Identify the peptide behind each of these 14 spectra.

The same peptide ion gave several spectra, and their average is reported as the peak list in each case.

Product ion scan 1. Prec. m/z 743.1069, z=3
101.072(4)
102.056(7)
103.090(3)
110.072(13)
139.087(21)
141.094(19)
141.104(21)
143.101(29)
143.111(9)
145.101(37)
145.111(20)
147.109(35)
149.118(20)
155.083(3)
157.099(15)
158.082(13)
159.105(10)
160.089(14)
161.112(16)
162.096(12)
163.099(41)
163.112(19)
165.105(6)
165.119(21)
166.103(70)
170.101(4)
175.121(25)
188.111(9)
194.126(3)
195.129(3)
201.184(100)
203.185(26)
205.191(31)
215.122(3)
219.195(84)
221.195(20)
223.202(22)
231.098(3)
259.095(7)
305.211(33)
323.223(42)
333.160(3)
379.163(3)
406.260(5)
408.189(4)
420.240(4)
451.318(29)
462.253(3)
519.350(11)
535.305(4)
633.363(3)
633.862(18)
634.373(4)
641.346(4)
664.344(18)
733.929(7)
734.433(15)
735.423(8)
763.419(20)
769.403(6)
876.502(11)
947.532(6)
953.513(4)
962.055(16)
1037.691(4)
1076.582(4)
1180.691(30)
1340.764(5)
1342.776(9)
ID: [+304.2054]-TEEVIAENPGK[+304.2054]K[+304.2054], 90%
Mods: an iTRAQ 8-plex tag on the N-terminus, an iTRAQ 8-plex tag on K11 and an iTRAQ 8-plex tag on K12
Molecular formula: C77[13C]21H167N24[15N]3O30
Calculated mass: 2226.2988 Da
What each peak is: 102.056 imm E; 305.211 tag ion; 406.260 b1; 451.318 y1; 519.350 y4 2+; 535.305 b2; 664.344 b3; 735.423 a4; 763.419 b4; 876.502 b5; 947.532 b6; 1037.691 y4; 1076.582 b7

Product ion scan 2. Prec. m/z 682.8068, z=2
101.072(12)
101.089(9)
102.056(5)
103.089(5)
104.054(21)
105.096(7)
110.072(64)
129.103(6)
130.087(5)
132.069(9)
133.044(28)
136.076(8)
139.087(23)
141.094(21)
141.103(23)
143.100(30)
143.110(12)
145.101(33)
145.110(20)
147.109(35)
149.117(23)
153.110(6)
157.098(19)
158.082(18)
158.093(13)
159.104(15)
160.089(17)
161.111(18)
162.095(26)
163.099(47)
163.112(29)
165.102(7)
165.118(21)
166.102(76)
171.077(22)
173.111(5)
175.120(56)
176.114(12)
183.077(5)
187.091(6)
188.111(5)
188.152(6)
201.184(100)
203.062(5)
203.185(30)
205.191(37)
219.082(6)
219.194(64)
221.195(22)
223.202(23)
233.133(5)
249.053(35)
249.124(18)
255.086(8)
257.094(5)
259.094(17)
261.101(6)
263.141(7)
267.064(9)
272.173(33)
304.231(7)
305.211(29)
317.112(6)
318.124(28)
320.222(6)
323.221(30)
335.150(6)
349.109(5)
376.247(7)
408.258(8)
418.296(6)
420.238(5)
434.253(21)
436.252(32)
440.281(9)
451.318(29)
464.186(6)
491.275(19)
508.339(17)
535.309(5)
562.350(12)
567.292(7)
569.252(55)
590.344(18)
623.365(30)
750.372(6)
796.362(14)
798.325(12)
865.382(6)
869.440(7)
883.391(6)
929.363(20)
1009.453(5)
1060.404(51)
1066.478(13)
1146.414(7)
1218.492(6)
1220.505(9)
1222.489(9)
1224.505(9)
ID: [+304.2054]-MMNDSFC[+57.0215]R, 99%
Mods: an iTRAQ 8-plex tag on the N-terminus and carbamidomethylation on C7
Molecular formula: C48[13C]7H89N16[15N]O17S3
Calculated mass: 1363.5990 Da
What each peak is: 104.054 imm M; 133.044 imm C(cam); 158.093 y1-NH3; 175.120 y1; 305.211 tag ion; 318.124 y2-NH3; 335.150 y2; 408.258 a1; 436.252 b1; 567.292 b2; 569.252 y4; 796.362 b4; 798.325 y6; 865.382 b5-H2O; 883.391 b5; 929.363 y7

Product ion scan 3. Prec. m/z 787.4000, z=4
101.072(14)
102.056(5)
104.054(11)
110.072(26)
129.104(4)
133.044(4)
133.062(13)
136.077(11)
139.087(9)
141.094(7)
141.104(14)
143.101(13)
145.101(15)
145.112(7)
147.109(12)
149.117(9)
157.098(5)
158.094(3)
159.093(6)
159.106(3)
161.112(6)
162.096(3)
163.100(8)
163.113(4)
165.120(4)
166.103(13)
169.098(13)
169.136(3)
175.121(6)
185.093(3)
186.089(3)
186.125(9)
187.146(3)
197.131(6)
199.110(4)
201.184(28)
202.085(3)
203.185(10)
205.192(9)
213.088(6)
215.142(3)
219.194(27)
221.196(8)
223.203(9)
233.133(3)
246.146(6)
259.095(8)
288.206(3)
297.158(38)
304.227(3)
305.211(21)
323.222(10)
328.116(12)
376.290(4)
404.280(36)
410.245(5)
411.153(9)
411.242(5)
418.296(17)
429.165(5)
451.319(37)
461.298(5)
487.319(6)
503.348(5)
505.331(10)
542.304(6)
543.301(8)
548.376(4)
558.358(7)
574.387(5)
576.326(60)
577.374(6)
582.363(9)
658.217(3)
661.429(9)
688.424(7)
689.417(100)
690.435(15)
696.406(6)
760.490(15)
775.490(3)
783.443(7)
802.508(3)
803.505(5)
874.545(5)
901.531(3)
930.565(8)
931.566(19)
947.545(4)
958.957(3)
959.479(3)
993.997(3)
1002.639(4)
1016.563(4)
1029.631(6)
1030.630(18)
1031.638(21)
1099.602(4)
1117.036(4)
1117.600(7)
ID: [+304.2054]-LSALPDDTLVC[+57.0215]C[+57.0215]AHEYTLSNMK[+304.2054], 99%
Mods: an iTRAQ 8-plex tag on the N-terminus, carbamidomethylation on C11, carbamidomethylation on C12 and an iTRAQ 8-plex tag on K22
Molecular formula: C121[13C]14H220N34[15N]2O43S3
Calculated mass: 3145.5708 Da
What each peak is: 102.056 imm E; 104.054 imm M; 110.072 imm H; 133.044 imm C(cam); 136.077 imm Y; 305.211 tag ion; 418.296 b1; 451.319 y1; 487.319 b2-H2O; 505.331 b2; 548.376 a3; 558.358 b3-H2O; 582.363 y2; 696.406 y3; 783.443 y4; 901.531 b6; 958.957 y13 2+; 993.997 b15 2+; 1016.563 b7; 1099.602 b8-H2O; 1117.036 b17-H2O 2+; 1117.600 b8

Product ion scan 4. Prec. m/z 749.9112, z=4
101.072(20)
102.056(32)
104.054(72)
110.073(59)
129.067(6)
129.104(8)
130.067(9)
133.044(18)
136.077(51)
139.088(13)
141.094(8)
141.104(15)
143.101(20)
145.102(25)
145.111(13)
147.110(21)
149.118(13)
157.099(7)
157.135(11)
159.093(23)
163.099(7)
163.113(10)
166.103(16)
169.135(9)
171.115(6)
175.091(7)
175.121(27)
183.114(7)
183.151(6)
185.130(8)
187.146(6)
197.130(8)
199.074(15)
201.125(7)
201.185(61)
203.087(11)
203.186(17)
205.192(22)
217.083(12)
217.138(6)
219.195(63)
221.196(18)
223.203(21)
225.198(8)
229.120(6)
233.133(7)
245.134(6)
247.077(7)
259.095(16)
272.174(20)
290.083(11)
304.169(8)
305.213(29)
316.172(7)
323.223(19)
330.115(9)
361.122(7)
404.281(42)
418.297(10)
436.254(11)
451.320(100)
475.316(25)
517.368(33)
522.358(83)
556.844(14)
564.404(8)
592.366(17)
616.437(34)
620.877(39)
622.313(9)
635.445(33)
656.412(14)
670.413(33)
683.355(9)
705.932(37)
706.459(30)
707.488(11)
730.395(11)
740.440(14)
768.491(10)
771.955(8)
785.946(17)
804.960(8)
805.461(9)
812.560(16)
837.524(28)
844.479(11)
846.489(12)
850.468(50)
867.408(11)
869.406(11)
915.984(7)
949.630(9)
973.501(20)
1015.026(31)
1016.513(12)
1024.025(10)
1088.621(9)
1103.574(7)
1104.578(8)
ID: [+304.2054]-VIVPVHYAGVAC[+57.0215]EMDTIMALAK[+304.2054], 99%
Mods: an iTRAQ 8-plex tag on the N-terminus, carbamidomethylation on C12 and an iTRAQ 8-plex tag on K22
Molecular formula: C120[13C]14H222N32[15N]2O36S3
Calculated mass: 2995.6159 Da
What each peak is: 101.072 int. AG-CO; 102.056 imm E; 104.054 imm M; 110.073 imm H; 129.067 int. AG; 129.104 int. GV-CO; 133.044 imm C(cam); 136.077 imm Y; 157.099 int. GV; 157.135 int. AL-CO; 169.135 int. VP-CO; 171.115 int. VA; 175.091 int. MA-CO; 185.130 int. AL; 197.130 int. VP; 199.074 int. DT-H2O; 203.087 int. MA; 217.083 int. DT; 217.138 int. IM-CO; 245.134 int. IM; 247.077 int. MD; 290.083 int. C[+57.0215]E; 305.213 tag ion; 316.172 int. IMA; 361.122 int. AC[+57.0215]E; 404.281 b1; 451.320 y1; 475.316 b6 2+; 517.368 b2; 522.358 y2; 556.844 b7 2+; 592.366 b8 2+; 616.437 b3; 620.877 b9 2+; 635.445 y3; 670.413 b10 2+; 705.932 b11 2+; 785.946 b12 2+; 812.560 b5; 837.524 y5; 850.468 b13 2+; 915.984 b14 2+; 949.630 b6; 973.501 b15 2+; 1015.026 b16-H2O 2+; 1024.025 b16 2+

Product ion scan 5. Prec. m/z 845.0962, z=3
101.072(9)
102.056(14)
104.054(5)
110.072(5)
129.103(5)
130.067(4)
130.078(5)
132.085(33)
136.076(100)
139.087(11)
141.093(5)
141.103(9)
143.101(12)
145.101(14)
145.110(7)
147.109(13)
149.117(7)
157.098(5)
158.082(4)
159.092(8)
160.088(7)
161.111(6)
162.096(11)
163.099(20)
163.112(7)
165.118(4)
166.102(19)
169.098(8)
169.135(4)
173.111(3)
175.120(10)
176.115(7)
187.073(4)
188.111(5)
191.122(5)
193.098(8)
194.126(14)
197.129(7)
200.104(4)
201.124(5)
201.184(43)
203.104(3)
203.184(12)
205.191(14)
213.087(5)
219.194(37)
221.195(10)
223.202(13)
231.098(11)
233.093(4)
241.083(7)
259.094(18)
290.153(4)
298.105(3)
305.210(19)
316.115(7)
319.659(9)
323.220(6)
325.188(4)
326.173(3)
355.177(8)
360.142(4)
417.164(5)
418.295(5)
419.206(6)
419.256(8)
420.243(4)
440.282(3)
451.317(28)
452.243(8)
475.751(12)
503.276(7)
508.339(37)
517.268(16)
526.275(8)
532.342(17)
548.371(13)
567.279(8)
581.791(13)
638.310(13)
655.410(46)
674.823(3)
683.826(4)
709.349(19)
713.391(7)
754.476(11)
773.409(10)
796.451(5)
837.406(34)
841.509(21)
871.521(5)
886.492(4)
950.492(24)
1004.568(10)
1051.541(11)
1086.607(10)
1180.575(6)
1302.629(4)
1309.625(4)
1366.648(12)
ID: [+304.2054]-M[+15.9949]DAAQLTEEGYYSVFGK[+304.2054], 99%
Mods: an iTRAQ 8-plex tag on the N-terminus, oxidation on M1 and an iTRAQ 8-plex tag on K17
Molecular formula: C99[13C]14H173N25[15N]2O36S
Calculated mass: 2532.2668 Da
What each peak is: 101.072 imm Q; 102.056 imm E; 104.054 imm M; 136.076 imm Y; 298.105 int. EEG-H2O; 305.210 tag ion; 316.115 int. EEG; 360.142 int. TEE; 417.164 int. TEEG; 451.317 y1; 452.243 b1; 503.276 b2-CH4SO; 508.339 y2; 567.279 b2; 638.310 b3; 655.410 y3; 709.349 b4; 754.476 y4; 773.409 b5-CH4SO; 837.406 b5; 841.509 y5; 886.492 b6-CH4SO; 950.492 b6; 1004.568 y6; 1051.541 b7; 1180.575 b8; 1309.625 b9; 1366.648 b10

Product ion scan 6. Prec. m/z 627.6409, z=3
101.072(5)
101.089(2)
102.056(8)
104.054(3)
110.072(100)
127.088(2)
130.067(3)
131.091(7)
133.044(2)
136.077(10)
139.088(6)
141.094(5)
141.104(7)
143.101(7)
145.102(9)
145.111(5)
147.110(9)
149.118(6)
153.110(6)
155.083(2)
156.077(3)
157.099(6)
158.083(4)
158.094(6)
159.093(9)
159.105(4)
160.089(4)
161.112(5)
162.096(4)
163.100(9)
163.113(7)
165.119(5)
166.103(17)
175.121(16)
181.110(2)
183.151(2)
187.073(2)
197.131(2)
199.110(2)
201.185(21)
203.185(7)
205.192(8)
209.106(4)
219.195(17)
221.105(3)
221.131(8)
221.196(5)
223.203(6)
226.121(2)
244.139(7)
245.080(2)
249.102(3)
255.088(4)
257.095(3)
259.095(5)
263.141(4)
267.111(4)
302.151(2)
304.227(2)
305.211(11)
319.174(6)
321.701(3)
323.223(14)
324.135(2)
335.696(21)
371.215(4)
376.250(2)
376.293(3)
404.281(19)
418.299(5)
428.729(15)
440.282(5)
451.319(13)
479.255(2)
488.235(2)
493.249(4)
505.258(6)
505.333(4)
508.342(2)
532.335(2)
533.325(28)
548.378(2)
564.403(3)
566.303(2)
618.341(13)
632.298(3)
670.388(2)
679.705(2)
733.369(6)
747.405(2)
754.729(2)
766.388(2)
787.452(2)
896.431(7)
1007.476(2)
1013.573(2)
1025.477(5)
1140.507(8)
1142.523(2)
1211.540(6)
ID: [+304.2054]-VEHADEYDLWGSR, 99%
Mods: an iTRAQ 8-plex tag on the N-terminus
Molecular formula: C76[13C]7H121N22[15N]O27
Calculated mass: 1879.9007 Da
What each peak is: 102.056 imm E; 110.072 imm H; 136.077 imm Y; 158.094 y1-NH3; 159.093 imm W; 160.089 y3 2+; 175.121 y1; 181.110 int. HA-CO; 187.073 int. AD; 209.106 int. HA; 244.139 y2-H2O; 245.080 int. DE; 249.102 int. EH-H2O; 267.111 int. EH; 302.151 y3-NH3; 305.211 tag ion; 319.174 y3; 324.135 int. HAD; 335.696 b3 2+; 371.215 b4 2+; 376.293 a1; 404.281 b1; 428.729 b5 2+; 488.235 y4-NH3; 493.249 b6 2+; 505.258 y4; 505.333 a2; 533.325 b2; 618.341 y5; 632.298 b8 2+; 670.388 b3; 733.369 y6; 896.431 y7; 1007.476 y8-H2O; 1025.477 y8; 1140.507 y9; 1211.540 y10

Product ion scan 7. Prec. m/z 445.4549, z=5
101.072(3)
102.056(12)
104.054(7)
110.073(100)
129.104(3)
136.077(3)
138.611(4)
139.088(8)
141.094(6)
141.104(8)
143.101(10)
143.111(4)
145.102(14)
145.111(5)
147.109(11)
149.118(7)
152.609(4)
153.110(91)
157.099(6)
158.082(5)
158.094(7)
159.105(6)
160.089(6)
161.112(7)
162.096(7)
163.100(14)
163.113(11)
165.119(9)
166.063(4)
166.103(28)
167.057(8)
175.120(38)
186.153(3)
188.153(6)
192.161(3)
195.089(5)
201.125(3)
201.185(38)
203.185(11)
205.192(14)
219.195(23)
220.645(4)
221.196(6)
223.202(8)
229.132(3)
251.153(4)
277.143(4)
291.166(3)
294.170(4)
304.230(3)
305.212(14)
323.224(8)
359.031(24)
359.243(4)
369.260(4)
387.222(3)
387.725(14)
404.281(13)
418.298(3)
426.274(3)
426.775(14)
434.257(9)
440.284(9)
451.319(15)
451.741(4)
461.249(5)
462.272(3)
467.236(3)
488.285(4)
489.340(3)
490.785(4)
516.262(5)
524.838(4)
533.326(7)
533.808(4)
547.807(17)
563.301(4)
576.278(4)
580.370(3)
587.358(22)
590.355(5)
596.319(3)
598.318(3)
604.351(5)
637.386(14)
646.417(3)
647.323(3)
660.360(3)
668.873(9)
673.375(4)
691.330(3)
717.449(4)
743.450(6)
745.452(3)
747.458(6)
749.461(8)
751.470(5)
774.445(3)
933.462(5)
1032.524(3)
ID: [+304.2054]-VHRPEGNLEIHGEK[+304.2054], 99%
Mods: an iTRAQ 8-plex tag on the N-terminus and an iTRAQ 8-plex tag on K14
Molecular formula: C83[13C]14H159N29[15N]2O28
Calculated mass: 2222.2381 Da
What each peak is: 102.056 imm E; 110.073 imm H; 305.212 tag ion; 387.725 y4 2+; 404.281 b1; 451.319 y1; 462.272 b5 2+; 490.785 b6 2+; 547.807 b7 2+; 580.370 y2; 604.351 b8 2+; 637.386 y3; 660.360 b9-NH3 2+; 668.873 b9 2+; 774.445 y4

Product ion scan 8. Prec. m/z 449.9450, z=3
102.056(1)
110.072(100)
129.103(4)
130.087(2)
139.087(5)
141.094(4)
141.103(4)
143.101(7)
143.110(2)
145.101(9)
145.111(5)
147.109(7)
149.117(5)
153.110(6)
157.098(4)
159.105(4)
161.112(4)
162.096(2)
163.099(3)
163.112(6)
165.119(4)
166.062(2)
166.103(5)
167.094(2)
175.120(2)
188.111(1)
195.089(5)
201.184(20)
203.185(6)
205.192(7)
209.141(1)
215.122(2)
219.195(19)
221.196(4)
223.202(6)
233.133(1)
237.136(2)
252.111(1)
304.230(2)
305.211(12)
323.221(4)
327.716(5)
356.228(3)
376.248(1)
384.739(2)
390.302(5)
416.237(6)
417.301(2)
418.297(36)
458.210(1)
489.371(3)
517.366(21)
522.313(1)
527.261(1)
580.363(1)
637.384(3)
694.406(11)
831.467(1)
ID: [+304.2054]-IVHGGEK[+304.2054], 99%
Mods: an iTRAQ 8-plex tag on the N-terminus and an iTRAQ 8-plex tag on K7
Molecular formula: C46[13C]14H102N16[15N]2O16
Calculated mass: 1346.8132 Da
What each peak is: 102.056 imm E; 110.072 imm H; 167.094 int. HG-CO; 195.089 int. HG; 209.141 int. VH-CO; 237.136 int. VH; 252.111 int. HGG; 305.211 tag ion; 327.716 b3 2+; 356.228 b4 2+; 384.739 b5 2+; 390.302 a1; 416.237 y5 2+; 418.297 b1; 489.371 a2; 517.366 b2; 580.363 y2; 637.384 y3; 694.406 y4; 831.467 y5

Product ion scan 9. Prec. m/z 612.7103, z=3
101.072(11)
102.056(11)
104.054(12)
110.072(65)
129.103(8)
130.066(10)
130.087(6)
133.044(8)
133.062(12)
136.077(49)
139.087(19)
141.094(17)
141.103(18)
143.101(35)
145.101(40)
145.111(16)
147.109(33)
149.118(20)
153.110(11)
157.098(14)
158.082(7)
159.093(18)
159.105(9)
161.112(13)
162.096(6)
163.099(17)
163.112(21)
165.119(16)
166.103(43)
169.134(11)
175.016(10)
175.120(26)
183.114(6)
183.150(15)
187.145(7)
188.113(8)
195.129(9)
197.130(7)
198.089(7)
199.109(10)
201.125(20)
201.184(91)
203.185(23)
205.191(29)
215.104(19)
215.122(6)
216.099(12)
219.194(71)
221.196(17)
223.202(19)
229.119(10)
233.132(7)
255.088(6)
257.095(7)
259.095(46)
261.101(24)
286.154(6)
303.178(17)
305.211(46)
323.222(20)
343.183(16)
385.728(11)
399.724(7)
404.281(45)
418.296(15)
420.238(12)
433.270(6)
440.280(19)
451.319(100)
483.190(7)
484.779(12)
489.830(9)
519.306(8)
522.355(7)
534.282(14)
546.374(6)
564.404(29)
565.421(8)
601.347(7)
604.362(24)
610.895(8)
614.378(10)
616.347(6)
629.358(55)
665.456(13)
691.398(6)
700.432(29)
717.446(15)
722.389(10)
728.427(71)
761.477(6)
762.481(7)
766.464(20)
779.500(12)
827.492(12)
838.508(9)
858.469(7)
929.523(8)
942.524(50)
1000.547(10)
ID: [+304.2054]-VK[+304.2054]AALELAEQR, 90%
Mods: an iTRAQ 8-plex tag on the N-terminus and an iTRAQ 8-plex tag on K2
Molecular formula: C67[13C]14H142N22[15N]2O23
Calculated mass: 1835.1090 Da
What each peak is: 101.072 imm Q; 102.056 imm E; 175.120 y1; 286.154 y2-NH3; 303.178 y2; 305.211 tag ion; 404.281 b1; 489.830 b4 2+; 546.374 b5 2+; 610.895 b6 2+; 616.347 y5; 858.469 y7; 929.523 y8; 1000.547 y9

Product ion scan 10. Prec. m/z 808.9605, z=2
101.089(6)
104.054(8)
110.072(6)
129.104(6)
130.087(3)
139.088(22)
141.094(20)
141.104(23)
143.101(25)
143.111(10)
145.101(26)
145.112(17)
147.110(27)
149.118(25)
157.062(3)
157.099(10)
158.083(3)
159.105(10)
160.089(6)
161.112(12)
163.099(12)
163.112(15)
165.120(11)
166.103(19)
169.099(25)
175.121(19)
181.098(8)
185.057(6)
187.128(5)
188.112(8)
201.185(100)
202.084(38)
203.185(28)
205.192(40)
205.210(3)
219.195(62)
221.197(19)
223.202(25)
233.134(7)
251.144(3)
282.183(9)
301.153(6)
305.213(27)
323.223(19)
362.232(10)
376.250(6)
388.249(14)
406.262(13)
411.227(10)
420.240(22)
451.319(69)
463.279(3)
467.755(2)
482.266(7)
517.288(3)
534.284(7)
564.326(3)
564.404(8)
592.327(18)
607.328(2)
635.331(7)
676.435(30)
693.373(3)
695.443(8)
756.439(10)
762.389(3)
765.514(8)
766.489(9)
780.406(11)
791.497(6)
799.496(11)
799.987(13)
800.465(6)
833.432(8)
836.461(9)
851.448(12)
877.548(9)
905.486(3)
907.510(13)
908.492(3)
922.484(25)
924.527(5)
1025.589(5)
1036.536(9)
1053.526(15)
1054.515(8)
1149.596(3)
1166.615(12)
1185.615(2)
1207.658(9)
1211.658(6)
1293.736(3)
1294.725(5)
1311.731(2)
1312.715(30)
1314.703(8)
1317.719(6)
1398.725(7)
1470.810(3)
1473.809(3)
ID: [+304.2054]-TGETSAAMLK[+304.2054], 99%
Mods: an iTRAQ 8-plex tag on the N-terminus and an iTRAQ 8-plex tag on K10
Molecular formula: C55[13C]14H121N17[15N]2O22S
Calculated mass: 1615.9065 Da
What each peak is: 104.054 imm M; 305.213 tag ion; 406.262 b1; 451.319 y1; 463.279 b2; 564.326 a3; 564.404 y2; 592.327 b3; 693.373 b4; 695.443 y3; 762.389 b5-H2O; 766.489 y4; 780.406 b5; 800.465 precursor-NH3 2+; 833.432 b6-H2O; 851.448 b6; 907.510 y6-NH3; 922.484 b7; 1025.589 y7; 1053.526 b8; 1054.515 b8 isotope; 1166.615 b9; 1211.658 y9

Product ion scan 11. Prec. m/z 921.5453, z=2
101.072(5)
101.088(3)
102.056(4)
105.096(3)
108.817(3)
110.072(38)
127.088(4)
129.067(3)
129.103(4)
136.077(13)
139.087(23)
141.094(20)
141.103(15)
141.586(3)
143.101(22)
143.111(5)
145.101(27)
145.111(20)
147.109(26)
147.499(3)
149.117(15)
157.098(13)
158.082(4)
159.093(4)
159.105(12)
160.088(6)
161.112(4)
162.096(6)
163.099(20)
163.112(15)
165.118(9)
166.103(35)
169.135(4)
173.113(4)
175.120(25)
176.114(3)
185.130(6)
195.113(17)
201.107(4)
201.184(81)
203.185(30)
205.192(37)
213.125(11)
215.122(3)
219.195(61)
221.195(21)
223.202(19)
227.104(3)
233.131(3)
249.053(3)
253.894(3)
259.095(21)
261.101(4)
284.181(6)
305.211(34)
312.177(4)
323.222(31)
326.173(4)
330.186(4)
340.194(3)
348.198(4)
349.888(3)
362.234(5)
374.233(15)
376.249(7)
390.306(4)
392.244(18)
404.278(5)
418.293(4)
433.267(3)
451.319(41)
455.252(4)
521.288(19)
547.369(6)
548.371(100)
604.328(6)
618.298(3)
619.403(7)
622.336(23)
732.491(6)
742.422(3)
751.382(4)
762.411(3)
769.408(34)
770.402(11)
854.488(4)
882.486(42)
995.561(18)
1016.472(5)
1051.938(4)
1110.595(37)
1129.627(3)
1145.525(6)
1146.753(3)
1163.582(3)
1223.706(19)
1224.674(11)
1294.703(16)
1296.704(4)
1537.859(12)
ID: [+304.2054]-SETFILDLAPK[+304.2054], 99%
Mods: an iTRAQ 8-plex tag on the N-terminus and an iTRAQ 8-plex tag on K11
Molecular formula: C71[13C]14H140N18[15N]2O24
Calculated mass: 1841.0760 Da
What each peak is: 102.056 imm E; 305.211 tag ion; 392.244 b1; 451.319 y1; 521.288 b2; 548.371 y2; 604.328 b3-H2O; 619.403 y3; 622.336 b3; 732.491 y4; 751.382 b4-H2O; 769.408 b4; 770.402 b4 isotope; 854.488 a5; 882.486 b5; 995.561 b6; 1110.595 b7; 1294.703 b9

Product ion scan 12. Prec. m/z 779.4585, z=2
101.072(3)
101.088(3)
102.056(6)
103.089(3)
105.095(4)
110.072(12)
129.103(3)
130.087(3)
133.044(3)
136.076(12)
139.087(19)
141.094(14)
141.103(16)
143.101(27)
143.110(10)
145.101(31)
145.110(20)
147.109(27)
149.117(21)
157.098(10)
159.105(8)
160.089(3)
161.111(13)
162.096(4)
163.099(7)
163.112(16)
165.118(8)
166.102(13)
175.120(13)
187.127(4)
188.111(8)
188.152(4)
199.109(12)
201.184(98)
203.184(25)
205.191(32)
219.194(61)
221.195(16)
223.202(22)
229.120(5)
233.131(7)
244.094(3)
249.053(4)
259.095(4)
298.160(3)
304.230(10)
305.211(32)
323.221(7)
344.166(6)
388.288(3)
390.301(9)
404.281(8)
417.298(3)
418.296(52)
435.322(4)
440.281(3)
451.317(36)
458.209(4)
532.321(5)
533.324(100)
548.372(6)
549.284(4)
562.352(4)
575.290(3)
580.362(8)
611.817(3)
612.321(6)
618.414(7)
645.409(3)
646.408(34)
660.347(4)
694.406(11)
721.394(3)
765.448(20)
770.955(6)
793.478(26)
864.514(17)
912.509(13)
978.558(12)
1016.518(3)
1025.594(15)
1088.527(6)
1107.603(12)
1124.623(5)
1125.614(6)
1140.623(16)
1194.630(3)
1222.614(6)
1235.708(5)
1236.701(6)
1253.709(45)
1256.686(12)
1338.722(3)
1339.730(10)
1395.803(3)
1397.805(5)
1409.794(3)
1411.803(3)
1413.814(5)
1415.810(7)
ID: [+304.2054]-LDLFANEK[+304.2054], 99%
Mods: an iTRAQ 8-plex tag on the N-terminus and an iTRAQ 8-plex tag on K8
Molecular formula: C57[13C]14H116N16[15N]2O20
Calculated mass: 1556.9024 Da
What each peak is: 102.056 imm E; 305.211 tag ion; 390.301 a1; 418.296 b1; 451.317 y1; 533.324 b2; 562.352 y2-H2O; 580.362 y2; 618.414 a3; 646.408 b3; 694.406 y3; 765.448 y4; 793.478 b4; 864.514 b5; 912.509 y5; 978.558 b6; 1025.594 y6; 1107.603 b7; 1140.623 y7

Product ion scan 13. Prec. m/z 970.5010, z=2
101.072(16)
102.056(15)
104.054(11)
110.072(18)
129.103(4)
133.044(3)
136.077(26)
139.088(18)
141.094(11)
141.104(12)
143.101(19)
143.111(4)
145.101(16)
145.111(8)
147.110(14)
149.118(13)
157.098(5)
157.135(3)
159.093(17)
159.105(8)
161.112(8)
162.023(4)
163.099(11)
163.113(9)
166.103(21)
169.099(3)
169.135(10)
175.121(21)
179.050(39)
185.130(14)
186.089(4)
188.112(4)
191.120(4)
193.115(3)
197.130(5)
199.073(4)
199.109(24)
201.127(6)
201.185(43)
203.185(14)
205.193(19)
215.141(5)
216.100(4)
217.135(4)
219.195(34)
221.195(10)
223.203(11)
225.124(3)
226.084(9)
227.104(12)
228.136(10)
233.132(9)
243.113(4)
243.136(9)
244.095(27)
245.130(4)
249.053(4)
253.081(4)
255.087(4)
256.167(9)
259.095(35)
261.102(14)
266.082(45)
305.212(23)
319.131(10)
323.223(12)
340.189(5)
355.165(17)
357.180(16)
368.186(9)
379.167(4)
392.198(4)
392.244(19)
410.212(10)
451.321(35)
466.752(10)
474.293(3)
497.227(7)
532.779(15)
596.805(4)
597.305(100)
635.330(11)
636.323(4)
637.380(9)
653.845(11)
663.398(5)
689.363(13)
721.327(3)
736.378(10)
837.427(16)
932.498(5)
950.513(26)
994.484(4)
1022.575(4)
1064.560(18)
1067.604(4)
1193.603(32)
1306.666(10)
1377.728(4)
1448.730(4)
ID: [+304.2054]-SQDTTLNELAALLSC[+57.0215], 99%
Mods: an iTRAQ 8-plex tag on the N-terminus and carbamidomethylation on C15
Molecular formula: C74[13C]7H138N21[15N]O30S
Calculated mass: 1938.9875 Da
What each peak is: 101.072 imm Q; 102.056 imm E; 133.044 imm C(cam); 179.050 y1; 266.082 y2; 305.212 tag ion; 379.167 y3; 392.244 b1; 635.330 b3; 636.323 b3 isotope; 736.378 b4; 837.427 b5; 932.498 b6-H2O; 950.513 b6; 1064.560 b7; 1193.603 b8; 1306.666 b9; 1377.728 b10; 1448.730 b11

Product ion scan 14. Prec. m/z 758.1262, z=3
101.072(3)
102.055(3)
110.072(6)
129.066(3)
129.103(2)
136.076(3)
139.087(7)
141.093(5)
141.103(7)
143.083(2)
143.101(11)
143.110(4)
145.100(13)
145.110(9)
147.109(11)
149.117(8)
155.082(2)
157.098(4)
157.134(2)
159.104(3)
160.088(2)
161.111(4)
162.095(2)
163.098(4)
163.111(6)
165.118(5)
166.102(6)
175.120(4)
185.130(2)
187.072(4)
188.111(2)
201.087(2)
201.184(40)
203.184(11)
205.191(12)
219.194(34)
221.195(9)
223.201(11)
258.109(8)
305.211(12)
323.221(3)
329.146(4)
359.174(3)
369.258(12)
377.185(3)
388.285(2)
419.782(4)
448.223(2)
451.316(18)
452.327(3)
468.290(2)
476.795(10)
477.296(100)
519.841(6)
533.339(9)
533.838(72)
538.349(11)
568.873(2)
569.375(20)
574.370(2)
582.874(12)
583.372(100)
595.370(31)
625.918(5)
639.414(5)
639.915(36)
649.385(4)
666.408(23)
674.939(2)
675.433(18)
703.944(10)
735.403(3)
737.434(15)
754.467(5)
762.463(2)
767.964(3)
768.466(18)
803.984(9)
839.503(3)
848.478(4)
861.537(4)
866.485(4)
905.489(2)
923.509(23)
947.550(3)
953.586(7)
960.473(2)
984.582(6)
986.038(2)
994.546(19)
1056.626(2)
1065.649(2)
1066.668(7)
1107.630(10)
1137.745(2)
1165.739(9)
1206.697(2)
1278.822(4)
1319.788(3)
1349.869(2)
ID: [+304.2054]-K[+304.2054]TDLVIAGEAAGSK[+304.2054], 99%
Mods: an iTRAQ 8-plex tag on the N-terminus, an iTRAQ 8-plex tag on K1 and an iTRAQ 8-plex tag on K14
Molecular formula: C79[13C]21H174N25[15N]3O30
Calculated mass: 2271.3566 Da
What each peak is: 101.072 int. AG-CO; 102.055 imm E; 129.066 int. AG; 143.083 int. AA; 157.134 int. IA-CO; 185.130 int. IA; 187.072 int. GE; 201.087 int. EA; 258.109 int. AGE; 305.211 tag ion; 329.146 int. AGEA; 369.258 b1 2+; 419.782 b2 2+; 451.316 y1; 452.327 y1 isotope; 468.290 b3-H2O 2+; 477.296 b3 2+; 533.838 b4 2+; 538.349 y2; 574.370 b5-H2O 2+; 583.372 b5 2+; 595.370 y3; 639.915 b6 2+; 649.385 y4-NH3; 666.408 y4; 675.433 b7 2+; 703.944 b8 2+; 768.466 b9 2+; 803.984 b10 2+; 839.503 b11 2+; 848.478 y6-H2O; 866.485 y6; 905.489 y7-H2O; 923.509 y7; 953.586 b3; 994.546 y8; 1066.668 b4; 1107.630 y9; 1137.745 a5; 1165.739 b5; 1206.697 y10; 1278.822 b6; 1319.788 y11; 1349.869 b7

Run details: Sample organism: Escherichia coli. Note that fragmentation was by HCD.